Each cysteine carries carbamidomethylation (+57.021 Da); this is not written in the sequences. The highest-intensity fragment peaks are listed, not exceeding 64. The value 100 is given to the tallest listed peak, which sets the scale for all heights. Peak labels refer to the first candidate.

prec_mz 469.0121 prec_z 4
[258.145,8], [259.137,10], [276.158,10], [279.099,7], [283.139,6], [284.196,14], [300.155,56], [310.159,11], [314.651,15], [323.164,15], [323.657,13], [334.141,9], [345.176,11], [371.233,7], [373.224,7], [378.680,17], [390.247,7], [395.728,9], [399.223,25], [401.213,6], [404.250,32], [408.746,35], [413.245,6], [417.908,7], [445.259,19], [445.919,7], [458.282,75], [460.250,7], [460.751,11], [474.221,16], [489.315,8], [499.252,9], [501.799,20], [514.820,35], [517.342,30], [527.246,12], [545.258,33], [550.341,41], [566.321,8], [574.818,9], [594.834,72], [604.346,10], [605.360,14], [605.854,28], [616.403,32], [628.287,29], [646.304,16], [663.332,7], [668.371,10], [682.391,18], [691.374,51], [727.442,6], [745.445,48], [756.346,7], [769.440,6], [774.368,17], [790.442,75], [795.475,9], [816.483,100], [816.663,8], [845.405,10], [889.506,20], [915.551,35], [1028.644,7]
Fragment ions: y_2 at 276.16, y_3 at 404.25, y_4 at 517.34, y_5 at 616.40, y_6 at 745.45, y_6 2+ at 373.22, y_7 at 816.48, y_7 2+ at 408.75, y_8 at 915.55, y_8 2+ at 458.28, y_9 at 1028.64, y_9 2+ at 514.82, y_10 2+ at 550.34, b_3 at 345.18, b_4 at 474.22, b_5 at 545.26, b_6 at 646.30, b_6 2+ at 323.66, b_7 at 774.37, b_8 at 845.41, y_2-H2O at 258.15, y_6-H2O at 727.44, y_11-H2O 2+ at 605.36, y_11-NH3 2+ at 605.85, b_5-H2O at 527.25, b_6-H2O at 628.29, b_6-H2O 2+ at 314.65, b_7-H2O at 756.35, b_7-H2O 2+ at 378.68, b_15-H2O 2+ at 790.44, ALV internal at 284.20, VAE internal at 300.16, VAEV internal at 399.22
Proposed peptides:
#1 SKEEATQALVAEVLKEK | confident
Modifications: none; Mass error: -0.6 ppm; Intensity explained: 69%; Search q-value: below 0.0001; Protein match: Uncharacterized protein (BHS09_11690, A0A4Y6DDE8); Taxon: Myxococcus xanthus; Measured neutral mass: 1872.019 Da

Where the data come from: Organism(s): Myxococcus xanthus. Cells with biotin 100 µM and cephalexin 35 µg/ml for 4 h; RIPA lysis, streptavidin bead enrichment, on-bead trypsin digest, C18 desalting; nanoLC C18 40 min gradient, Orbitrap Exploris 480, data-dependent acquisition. The proteins had been digested by trypsin. Spectra were recorded on Orbitrap Exploris 480 using HCD fragmentation.